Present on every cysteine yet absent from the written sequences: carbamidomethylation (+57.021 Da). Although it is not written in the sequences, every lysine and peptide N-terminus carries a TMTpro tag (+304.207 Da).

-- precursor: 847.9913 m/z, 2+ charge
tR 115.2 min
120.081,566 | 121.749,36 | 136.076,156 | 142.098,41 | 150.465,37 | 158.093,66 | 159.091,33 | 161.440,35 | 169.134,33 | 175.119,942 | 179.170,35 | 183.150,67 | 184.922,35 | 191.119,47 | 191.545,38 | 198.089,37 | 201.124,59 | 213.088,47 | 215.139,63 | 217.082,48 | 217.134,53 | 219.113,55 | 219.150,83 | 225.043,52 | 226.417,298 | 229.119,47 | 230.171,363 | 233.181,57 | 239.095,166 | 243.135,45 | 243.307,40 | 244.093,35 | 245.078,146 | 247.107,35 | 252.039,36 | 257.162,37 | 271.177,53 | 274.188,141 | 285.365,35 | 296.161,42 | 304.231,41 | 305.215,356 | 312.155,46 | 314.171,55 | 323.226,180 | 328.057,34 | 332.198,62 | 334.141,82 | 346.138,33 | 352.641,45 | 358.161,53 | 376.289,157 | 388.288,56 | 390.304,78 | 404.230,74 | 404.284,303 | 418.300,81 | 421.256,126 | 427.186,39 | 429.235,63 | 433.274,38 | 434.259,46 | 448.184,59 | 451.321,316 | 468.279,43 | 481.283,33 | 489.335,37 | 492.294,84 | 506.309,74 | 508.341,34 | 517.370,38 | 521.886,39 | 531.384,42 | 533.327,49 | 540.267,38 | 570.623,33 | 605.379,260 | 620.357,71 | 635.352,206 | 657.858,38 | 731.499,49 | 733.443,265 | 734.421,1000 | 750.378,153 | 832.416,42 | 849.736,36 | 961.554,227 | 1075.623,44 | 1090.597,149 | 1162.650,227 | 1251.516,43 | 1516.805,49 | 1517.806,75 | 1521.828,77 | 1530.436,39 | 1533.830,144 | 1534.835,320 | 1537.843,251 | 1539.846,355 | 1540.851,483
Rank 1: VESLLDELAFVR
Confidence: near certain, 99%
Could also be: nothing close
Theoretical neutral mass: 1693.9575 Da; Precursor error: +6.2 ppm; Backbone bonds with an ion: 10 of 11; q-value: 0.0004; Source protein: Alpha-internexin (Ina, P23565); Location: 217-228; Observed mass: 1693.968 Da; Stretches of unproven order: L5-D6
Explained peaks:
y1 +R: 175.119
y2 +V: 274.188
y3 +F: 421.256
y4 +A: 492.294
y5 +L: 605.379
y6 +E: 734.421
y9 +LLD: 1075.623
y10 +S: 1162.650
b1 +V: 404.284
b2 +E: 533.327
b3 +S: 620.357
b4 +L: 733.443
b6 +LD: 961.554
b7 +E: 1090.597
y1-NH3: 158.093
y2-NH3: 257.162
y3-NH3: 404.230
y7-NH3: 832.416
a1: 376.289
int. AF-CO: 191.119
int. SL: 201.124
int. EL-CO: 215.139
int. ES: 217.082
int. AF: 219.113
int. LD: 229.119
int. EL: 243.135
int. DE: 245.078
int. ELA-H2O: 296.161
int. ELA: 314.171
int. LAF: 332.198
int. LDE: 358.161
int. SLLD: 429.235
F immonium: 120.081
whole tag: 305.215
Likely interfering peptide: LLSLVDDEAFIR (2+, m/z 847.99): y4 506.309, b2 531.384, y5 635.352, b4 731.499, y6 750.378

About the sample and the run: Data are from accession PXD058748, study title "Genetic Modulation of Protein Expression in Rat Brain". Sample origin: Rattus norvegicus. Sample details: material: whole brain. The digestion used trypsin. Acquired on Orbitrap Fusion with HCD.